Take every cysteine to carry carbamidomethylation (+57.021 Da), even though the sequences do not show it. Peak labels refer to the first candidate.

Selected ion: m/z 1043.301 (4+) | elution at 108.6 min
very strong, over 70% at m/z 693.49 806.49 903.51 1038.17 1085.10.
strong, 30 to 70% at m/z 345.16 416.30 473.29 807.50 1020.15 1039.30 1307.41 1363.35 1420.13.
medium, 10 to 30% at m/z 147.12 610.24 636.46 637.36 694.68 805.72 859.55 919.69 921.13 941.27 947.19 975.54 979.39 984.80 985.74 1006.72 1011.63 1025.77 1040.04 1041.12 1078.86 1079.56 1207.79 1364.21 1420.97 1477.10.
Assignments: 147.12 is y(1) | 345.16 is y(3) | 416.30 is y(4) | 473.29 is y(5) | 636.46 is y(6) | 693.49 is y(7) | 806.49 is y(8) | 919.69 is y(9) | 1006.72 is y(10) | 1079.56 is b(11) | 921.13 is b(18) 2+ | 1207.79 is b(23) 2+ | 805.72 is b(23) 3+ | 1363.35 is b(26) 2+ | 1420.13 is b(27) 2+ | 947.19 is b(27) 3+ | 984.80 is b(28) 3+ or b(19) 2+ | 694.68 is y(7) M+1 | 807.50 is y(8) M+1
What it could be:
1) VADANDTHAIASALETFLQSSDRPTLIIVNSIIGYGAPTK [90%]
Mods: none | Chemical formula: C184H297N49O61 | Calculated mass: 4169.1645 Da | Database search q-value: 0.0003 | Species: Methylorubrum extorquens | Stretches of unproven order: V1-A11, S12-L18, Q19-R23, P24-L26, I28-N30, P38-T39

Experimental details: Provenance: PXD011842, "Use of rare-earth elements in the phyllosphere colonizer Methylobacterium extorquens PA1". Source species: Methylorubrum extorquens PA1. The sample: strain: PA1; material: bacterial cells. The digest was prepared with trypsin. Fragmentation: HCD; instrument: Orbitrap Fusion. Fragment tolerance: 0.5 m/z.